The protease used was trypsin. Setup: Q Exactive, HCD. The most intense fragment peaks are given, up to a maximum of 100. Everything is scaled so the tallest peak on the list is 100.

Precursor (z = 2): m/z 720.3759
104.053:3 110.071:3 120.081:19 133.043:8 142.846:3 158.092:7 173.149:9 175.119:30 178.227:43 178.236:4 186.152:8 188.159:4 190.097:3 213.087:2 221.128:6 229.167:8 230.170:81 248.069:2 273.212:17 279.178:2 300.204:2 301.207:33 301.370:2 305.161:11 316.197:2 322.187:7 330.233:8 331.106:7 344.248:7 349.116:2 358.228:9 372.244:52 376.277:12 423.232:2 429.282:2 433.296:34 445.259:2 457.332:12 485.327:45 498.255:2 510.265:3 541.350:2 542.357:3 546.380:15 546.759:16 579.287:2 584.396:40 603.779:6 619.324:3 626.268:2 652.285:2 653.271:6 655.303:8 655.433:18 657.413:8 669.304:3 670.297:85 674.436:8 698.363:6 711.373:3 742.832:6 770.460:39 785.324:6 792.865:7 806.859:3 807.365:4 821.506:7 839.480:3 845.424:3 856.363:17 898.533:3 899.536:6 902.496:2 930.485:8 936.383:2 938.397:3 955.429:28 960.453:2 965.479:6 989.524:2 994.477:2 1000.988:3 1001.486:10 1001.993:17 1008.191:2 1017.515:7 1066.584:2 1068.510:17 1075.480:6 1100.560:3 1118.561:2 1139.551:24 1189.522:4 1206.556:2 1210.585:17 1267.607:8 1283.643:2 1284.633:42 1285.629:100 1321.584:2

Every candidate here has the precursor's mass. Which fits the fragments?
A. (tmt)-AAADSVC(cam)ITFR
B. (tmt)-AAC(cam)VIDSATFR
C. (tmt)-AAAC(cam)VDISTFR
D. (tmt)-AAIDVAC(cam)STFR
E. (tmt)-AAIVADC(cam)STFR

Option E: (tmt)-AAIVADC(cam)STFR.

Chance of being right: 90%
Fragment ions:
* 670.297 = y5
* 230.170 = whole tag
* 372.244 = b2
* 485.327 = b3
* 584.396 = b4
* 770.460 = b6
* 301.207 = b1
* 175.119 = y1
* 955.429 = y8
* 1139.551 = y10
* 120.081 = imm F
* 655.433 = b5
* 273.212 = a1
* 856.363 = y7
* 1068.510 = y9
* 457.332 = a3
* 305.161 = y2-NH3
* 930.485 = b7
* 133.043 = imm C(cam)
* 158.092 = y1-NH3
* 322.187 = y2
* 344.248 = a2
* 1017.515 = b8
* 331.106 = internal C(cam)ST-H2O
* 653.271 = y5-NH3
* 785.324 = y6
* 938.397 = y8-NH3
* 1100.560 = b9-H2O
* 510.265 = y4
* 711.373 = prec-H2O++
* 1118.561 = b9
* 652.285 = y5-H2O
* 423.232 = y3
* 248.069 = internal C(cam)S
* 902.496 = a7
* 989.524 = a8
* 349.116 = internal C(cam)ST